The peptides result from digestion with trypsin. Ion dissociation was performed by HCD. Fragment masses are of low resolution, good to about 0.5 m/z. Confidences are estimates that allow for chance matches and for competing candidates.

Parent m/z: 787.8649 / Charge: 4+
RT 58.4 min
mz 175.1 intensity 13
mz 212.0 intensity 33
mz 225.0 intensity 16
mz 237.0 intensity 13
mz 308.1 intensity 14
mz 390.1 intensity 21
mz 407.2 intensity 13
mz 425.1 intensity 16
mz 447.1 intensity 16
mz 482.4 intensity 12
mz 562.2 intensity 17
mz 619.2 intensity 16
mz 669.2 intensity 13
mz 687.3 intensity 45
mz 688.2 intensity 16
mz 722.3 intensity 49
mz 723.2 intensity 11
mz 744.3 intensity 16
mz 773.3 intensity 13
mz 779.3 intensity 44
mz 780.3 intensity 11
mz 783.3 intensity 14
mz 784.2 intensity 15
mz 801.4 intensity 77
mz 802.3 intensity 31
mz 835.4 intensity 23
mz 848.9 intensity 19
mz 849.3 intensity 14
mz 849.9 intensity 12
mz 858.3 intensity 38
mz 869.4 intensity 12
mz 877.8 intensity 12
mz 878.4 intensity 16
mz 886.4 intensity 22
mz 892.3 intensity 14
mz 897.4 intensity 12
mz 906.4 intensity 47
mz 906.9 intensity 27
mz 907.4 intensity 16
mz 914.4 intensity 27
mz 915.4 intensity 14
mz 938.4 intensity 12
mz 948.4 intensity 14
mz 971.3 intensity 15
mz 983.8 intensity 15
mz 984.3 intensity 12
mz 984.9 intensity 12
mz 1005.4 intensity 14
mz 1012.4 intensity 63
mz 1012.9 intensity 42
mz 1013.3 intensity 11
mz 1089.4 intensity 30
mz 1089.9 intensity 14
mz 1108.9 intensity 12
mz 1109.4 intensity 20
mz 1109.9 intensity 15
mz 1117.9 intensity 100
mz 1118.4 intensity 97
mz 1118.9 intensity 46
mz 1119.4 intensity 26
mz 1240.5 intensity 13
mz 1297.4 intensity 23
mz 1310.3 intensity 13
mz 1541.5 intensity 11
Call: HSTVFDNLPNPDDRKDYELLC(cam)GD(cam)NTR - unlikely, 35% or HSTVFDNLPNPDDRKD(cam)YELLC(cam)GDNTR - unlikely, 20% or HSTVFDNLPNPDDRKDYE(cam)LLC(cam)GDNTR - unlikely, 10% or HSTVFDNLPNPDDRK(cam)DYELLC(cam)GDNTR - unlikely, 5%
Precursor neutral mass: 3147.430 Da
Annotated peaks for the first candidate: 175.1 = y1, 225.0 = b2, 308.1 = b3-H2O, 390.1 = y3, 407.2 = b4-H2O, 425.1 = b4, 562.2 = y4, 619.2 = y5, 669.2 = b12 2+ or b6-H2O, 687.3 = b6, 688.2 = b6 isotope, 779.3 = y6, 780.3 = y6 isotope, 784.2 = b7-NH3, 801.4 = b7, 802.3 = b7 isotope, 848.9 = y13 2+, 869.4 = b15 2+, 886.4 = a8, 892.3 = y7, 897.4 = y14-H2O 2+ or b8-NH3, 906.4 = y14 2+, 914.4 = b8, 915.4 = b8 isotope, 1005.4 = y8, 1012.4 = y16 2+, 1108.9 = y18-H2O 2+, 1117.9 = y18 2+, 1297.4 = y10